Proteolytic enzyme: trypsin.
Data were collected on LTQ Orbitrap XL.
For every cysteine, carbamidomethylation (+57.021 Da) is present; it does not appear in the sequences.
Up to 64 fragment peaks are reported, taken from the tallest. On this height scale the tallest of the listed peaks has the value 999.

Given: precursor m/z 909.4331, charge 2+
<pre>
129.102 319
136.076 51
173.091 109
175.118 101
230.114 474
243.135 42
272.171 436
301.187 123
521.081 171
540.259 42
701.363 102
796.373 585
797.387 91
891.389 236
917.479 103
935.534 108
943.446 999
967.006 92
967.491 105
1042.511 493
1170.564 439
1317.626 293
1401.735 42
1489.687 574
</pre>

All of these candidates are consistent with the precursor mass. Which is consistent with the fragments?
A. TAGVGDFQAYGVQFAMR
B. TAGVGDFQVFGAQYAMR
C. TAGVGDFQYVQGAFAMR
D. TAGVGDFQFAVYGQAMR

B fits best. Matches (b and y ions) = 7 for A, 10 for B, 7 for C and 7 for D.

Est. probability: 99%
Interpreted peaks: y1 = 175.118, y4 = 540.259, y7 = 796.373, y8 = 943.446, y9 = 1042.511, y10 = 1170.564, y11 = 1317.626, y13 = 1489.687, b2 = 173.091, b3 = 230.114, immonium Y = 136.076